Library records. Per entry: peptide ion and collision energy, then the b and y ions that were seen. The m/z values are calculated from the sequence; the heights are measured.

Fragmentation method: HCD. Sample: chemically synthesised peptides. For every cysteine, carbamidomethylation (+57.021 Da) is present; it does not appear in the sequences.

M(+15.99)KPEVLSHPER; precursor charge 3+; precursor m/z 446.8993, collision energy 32
175.119 18 y1
201.111 4 y3^2+
251.620 1 b4^2+
269.640 11 y4^2+
276.138 15 b2
304.162 4 y2
313.156 6 y5^2+
357.696 1 b6^2+
369.698 5 y6^2+
401.212 100 b7^2+
401.214 100 y3
419.233 15 y7^2+
469.742 1 b8^2+
483.754 8 y8^2+
502.233 4 b4
532.280 84 y9^2+
538.273 27 y4
596.328 4 y10^2+
601.301 22 b5
625.305 57 y5
714.385 2 b6
738.389 38 y6
801.417 5 b7
837.458 34 y7
966.500 19 y8
1063.553 2 y9

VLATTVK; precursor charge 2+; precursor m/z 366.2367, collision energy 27
147.113 45 y1
213.160 15 b2
246.181 11 y2
347.229 5 y3
448.277 9 y4
486.292 5 b5
519.314 100 y5
632.398 38 y6

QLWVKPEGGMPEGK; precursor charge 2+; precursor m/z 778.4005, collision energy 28
147.113 14 y1
204.134 16 y2
242.150 23 b2
428.229 31 b3
430.230 40 y4
515.255 8 y10^2+
527.298 9 b4
657.829 28 y12^2+
675.313 7 y7
901.408 100 y9
1029.503 38 y10
1126.571 11 b10
1128.572 24 y11
1314.651 16 y12

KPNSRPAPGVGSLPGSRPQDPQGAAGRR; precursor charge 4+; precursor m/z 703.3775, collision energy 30
175.119 12 y1
226.155 2 b2
406.728 92 y8^2+
453.251 2 b9^2+
502.785 3 b10^2+
517.270 13 y15^3+
574.812 7 b12^2+
631.354 25 b13^2+
667.020 22 b20^3+
687.363 3 y21^3+
699.371 100 b21^3+
726.874 3 y14^2+
775.401 37 y15^2+
812.449 14 y8
879.464 11 b27^3+
894.803 22 y27^3+
903.970 5 y18^2+
1000.027 43 b20^2+

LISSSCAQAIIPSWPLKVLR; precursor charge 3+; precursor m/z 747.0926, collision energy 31
175.119 4 y1
227.175 28 b2
288.203 3 y2
314.207 6 b3
363.255 5 y6^2+
387.271 3 y3
401.239 1 b4
456.295 3 y7^2+
515.366 2 y4
548.337 37 y9^2+
604.879 8 y10^2+
628.450 2 y5
648.302 1 b6
661.421 3 y11^2+
696.940 6 y12^2+
719.339 2 b7
725.503 24 y6
760.969 6 y13^2+
796.488 4 y14^2+
847.398 2 b8
876.503 5 y15^2+
911.583 4 y7
918.435 14 b9
920.019 5 y16^2+
963.535 6 y17^2+
998.615 5 y8
1007.051 29 y18^2+
1031.519 4 b10
1063.593 2 y19^2+
1095.667 100 y9
1208.751 22 y10
1321.835 9 y11
1392.873 7 y12
1520.931 1 y13

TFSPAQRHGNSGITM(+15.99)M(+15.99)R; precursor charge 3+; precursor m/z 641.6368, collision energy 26
175.119 2 y1
249.123 38 b2
336.155 16 b3
463.236 3 b8^2+
491.746 4 b9^2+
548.768 6 b10^2+
568.253 1 y10^2+
570.237 7 y4
592.284 3 b11^2+
620.794 3 b12^2+
646.303 4 y11^2+
677.337 3 b13^2+
710.333 9 y12^2+
740.343 4 y6
745.851 11 y13^2+
788.405 2 b7
794.378 87 y14^2+
827.375 4 y7
837.894 100 y15^2+
911.428 3 y16^2+
941.418 2 y8
998.439 4 y9

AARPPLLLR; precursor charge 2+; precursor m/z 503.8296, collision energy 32
143.081 9 b2
175.119 49 y1
247.148 1 b5^2+
288.203 2 y2
299.183 55 b3
303.690 1 b6^2+
306.216 3 y5^2+
354.742 35 y6^2+
360.232 3 b7^2+
396.235 1 b4
401.287 2 y3
416.774 1 b8^2+
432.793 4 y7^2+
468.311 1 y8^2+
514.371 2 y4
606.372 15 b6
611.424 10 y5
708.477 100 y6
719.456 31 b7
832.540 26 b8

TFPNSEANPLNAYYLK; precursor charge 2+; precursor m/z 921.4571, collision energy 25
147.113 1 y1
249.123 3 b2
260.197 2 y2
346.176 1 b3
423.260 3 y3
460.219 1 b4
547.251 1 b5
586.324 2 y4
657.361 2 y5
676.294 1 b6
691.851 1 y12^2+
747.331 1 b7
771.404 2 y6
797.399 100 y14^2+
861.374 2 b8
870.933 3 y15^2+
884.488 1 y7
981.540 12 y8
1071.510 1 b10
1095.583 5 y9
1166.620 5 y10
1256.591 1 b12
1295.663 2 y11
1382.695 3 y12
1419.654 1 b13
1496.738 1 y13
1582.717 1 b14
1593.791 2 y14

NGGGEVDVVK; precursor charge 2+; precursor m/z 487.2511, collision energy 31
147.113 61 y1
172.072 72 b2
229.093 12 b3
246.181 48 y2
280.176 1 y5^2+
286.115 4 b4
344.697 1 y6^2+
345.250 27 y3
373.208 3 y7^2+
401.719 1 y8^2+
415.157 3 b5
460.277 53 y4
514.226 1 b6
559.345 100 y5
629.253 2 b7
688.388 23 y6
745.409 59 y7
802.430 64 y8
859.452 60 y9

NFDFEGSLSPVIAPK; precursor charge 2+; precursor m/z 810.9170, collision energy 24
147.113 4 y1
244.166 39 y2
262.119 71 b2
315.203 52 y3
377.146 55 b3
428.287 11 y4
524.214 23 b4
527.355 1 y5
549.314 1 y11^2+
622.848 3 y12^2+
624.408 35 y6
653.257 26 b5
680.361 1 y13^2+
710.278 7 b6
711.440 57 y7
753.896 3 y14^2+
797.310 8 b7
824.524 29 y8
910.394 7 b8
911.556 21 y9
968.578 100 y10
997.426 9 b9
1094.479 1 b10
1097.620 53 y11
1193.547 3 b11
1244.688 32 y12
1306.631 7 b12
1359.715 42 y13
1377.668 6 b13

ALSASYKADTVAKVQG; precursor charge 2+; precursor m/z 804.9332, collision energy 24
204.098 19 y2
303.166 25 y3
431.261 15 y4
653.854 14 b13^2+
702.414 10 y7
703.388 100 b14^2+
712.873 24 y14^2+
767.417 55 b15^2+
888.479 15 y9
907.452 17 b9
1107.568 18 b11
1178.605 36 b12
1179.637 20 y11
1306.700 24 b13
1405.769 11 b14

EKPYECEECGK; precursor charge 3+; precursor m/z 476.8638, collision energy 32
147.113 17 y1
204.134 56 y2
247.107 2 y4^2+
258.145 6 b2
324.155 3 b5^2+
364.165 100 y3
391.644 18 y6^2+
493.208 96 y4
518.261 7 b4
586.223 37 y9^2+
622.250 98 y5
647.304 11 b5
650.271 6 y10^2+
782.281 66 y6
807.334 2 b6
911.323 15 y7
936.377 3 b7
1074.387 10 y8

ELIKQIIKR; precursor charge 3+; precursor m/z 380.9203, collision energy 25
152.111 1 y2^2+
175.119 15 y1
208.653 7 y3^2+
243.134 8 b2
265.195 5 y4^2+
303.214 44 y2
329.224 11 y5^2+
356.218 1 b3
393.271 90 y6^2+
416.298 53 y3
449.813 100 y7^2+
483.821 2 b8^2+
484.313 3 b4
506.355 16 y8^2+
529.382 20 y4
612.372 4 b5
657.441 30 y5
725.456 3 b6
785.536 3 y6